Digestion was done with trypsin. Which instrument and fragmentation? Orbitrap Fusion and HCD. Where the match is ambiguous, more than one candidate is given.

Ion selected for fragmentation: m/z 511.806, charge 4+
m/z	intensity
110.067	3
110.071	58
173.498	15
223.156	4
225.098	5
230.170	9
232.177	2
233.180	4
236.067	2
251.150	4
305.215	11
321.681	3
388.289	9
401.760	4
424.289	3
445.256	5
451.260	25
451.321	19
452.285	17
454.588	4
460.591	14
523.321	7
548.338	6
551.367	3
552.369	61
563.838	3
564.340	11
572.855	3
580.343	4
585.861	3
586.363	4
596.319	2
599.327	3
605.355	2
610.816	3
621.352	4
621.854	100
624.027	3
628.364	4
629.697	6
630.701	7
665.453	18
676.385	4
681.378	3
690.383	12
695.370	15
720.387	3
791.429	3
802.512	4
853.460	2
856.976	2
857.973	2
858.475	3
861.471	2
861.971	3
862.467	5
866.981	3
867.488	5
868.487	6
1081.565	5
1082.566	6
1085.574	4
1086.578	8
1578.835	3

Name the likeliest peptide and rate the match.
1) [TMTpro]-FAGDK[TMTpro]DHLTK[TMTpro]: 0.99

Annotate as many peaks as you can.
110.071  H immonium
223.156  int. HL-CO
251.150  int. HL
305.215  whole tag
401.760  y4++
424.289  a1
451.321  y1
452.285  b1
460.591  b7+++
523.321  b2
548.338  int. DK[TMTpro]
552.369  y2
564.340  b5++
580.343  b3
605.355  int. GDK[TMTpro]
621.854  b6++
665.453  y3
681.378  b7-H2O++
690.383  b7++
695.370  b4
720.387  int. GDK[TMTpro]D
802.512  y4

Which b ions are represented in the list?
b1, b2, b3, b4, b5, b6 and b7.